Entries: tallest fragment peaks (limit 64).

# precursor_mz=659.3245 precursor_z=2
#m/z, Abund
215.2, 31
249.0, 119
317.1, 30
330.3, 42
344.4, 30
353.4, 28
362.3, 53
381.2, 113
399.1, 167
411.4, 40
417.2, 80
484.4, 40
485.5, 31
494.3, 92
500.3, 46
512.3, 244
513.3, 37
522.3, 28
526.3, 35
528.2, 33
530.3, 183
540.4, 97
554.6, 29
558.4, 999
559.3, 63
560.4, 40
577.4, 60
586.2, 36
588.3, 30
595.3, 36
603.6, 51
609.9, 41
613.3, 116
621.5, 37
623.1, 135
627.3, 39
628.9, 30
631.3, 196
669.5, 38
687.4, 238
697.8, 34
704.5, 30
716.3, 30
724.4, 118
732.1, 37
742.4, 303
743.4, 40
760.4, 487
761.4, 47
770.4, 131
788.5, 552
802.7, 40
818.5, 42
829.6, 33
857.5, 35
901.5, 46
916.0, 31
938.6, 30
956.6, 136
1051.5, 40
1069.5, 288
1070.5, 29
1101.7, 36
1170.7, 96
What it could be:
1) DVDSITEPVLTE (99%)
PTMs: none
Monoisotopic mass: 1316.6347 Da
Intensity explained: 75%
Bond coverage: 10 of 11
From protein: Actin-related protein 2/3 complex subunit 5 (arc5, Q10316)
Location: 7-18
Measured neutral mass: 1316.634 Da
Order not shown by the fragments: D1-V2
Ions assigned:
- y2, 249.0
- y3, 362.3
- y5, 558.4
- y6, 687.4
- y7, 788.5
- y8, 901.5
- b2, 215.2
- b3, 330.3
- b4, 417.2
- b5, 530.3
- b6, 631.3
- b7, 760.4
- b8, 857.5
- b9, 956.6
- b10, 1069.5
- b11, 1170.7
- y5-H2O, 540.4
- y7-H2O, 770.4
- b4-H2O, 399.1
- b5-H2O, 512.3
- b6-H2O, 613.3
- b7-H2O, 742.4
- b10-H2O, 1051.5
- y5 13C, 559.3
- b7-H2O 13C, 743.4
- b7 13C, 761.4
- b10 13C, 1070.5

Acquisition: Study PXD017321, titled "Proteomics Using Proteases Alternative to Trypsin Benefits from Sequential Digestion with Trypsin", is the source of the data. Taxon: Schizosaccharomyces pombe OY26. Conditions of this sample: strain: oy26; material: whole cell lysate; extract: in-gel digest with GluC. Digestion enzyme: Glu-C. How were the spectra acquired? On LTQ Orbitrap Elite, using CID. Fragment masses are of low resolution, good to about 0.5 m/z.